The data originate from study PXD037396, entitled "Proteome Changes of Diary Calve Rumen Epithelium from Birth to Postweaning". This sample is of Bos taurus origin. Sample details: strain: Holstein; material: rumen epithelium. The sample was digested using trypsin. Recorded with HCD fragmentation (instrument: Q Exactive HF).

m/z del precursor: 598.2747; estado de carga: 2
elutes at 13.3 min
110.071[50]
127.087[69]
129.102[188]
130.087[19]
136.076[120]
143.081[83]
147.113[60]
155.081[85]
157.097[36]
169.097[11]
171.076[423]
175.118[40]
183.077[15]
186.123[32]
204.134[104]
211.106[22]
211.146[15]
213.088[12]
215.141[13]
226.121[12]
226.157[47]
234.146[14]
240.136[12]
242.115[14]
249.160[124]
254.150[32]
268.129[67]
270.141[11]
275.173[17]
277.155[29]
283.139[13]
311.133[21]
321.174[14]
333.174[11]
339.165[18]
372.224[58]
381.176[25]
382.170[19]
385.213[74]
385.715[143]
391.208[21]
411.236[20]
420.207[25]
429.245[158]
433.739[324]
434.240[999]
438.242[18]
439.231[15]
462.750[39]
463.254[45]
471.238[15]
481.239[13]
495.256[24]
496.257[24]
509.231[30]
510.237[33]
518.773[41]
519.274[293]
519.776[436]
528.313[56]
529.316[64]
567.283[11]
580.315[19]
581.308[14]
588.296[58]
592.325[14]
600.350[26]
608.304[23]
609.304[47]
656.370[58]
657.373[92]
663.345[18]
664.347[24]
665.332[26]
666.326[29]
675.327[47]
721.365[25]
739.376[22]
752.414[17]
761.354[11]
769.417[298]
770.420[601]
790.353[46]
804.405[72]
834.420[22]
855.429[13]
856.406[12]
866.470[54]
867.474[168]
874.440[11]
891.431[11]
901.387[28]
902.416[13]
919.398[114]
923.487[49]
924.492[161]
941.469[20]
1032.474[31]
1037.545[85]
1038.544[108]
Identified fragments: 129.102 (y1-18), 130.087 (y1-17), 136.076 (imm Y), 147.113 (y1), 249.160 (a2), 277.155 (b2), 333.174 (y3), 420.207 (y4), 588.296 (y6), 675.327 (y7), 790.353 (y8), 901.387 (y9-18), 919.398 (y9), 1032.474 (y10)
First choice: YLEDSPASGEK
Confidence in the match: 0.90
Elemental formula: C51H78N12O21
Calculated mass: 1194.5404 Da
Precursor mass error: -4.7 ppm
Share of listed intensity explained: 12%
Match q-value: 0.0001
Source protein: Lanosterol 14-alpha demethylase (CYP51A1, Q4PJW3)
Residues: 425-435
Species: Bos taurus
Precursor neutral mass: 1194.535 Da
Residues the ladder does not order: P6-A7, G9-E10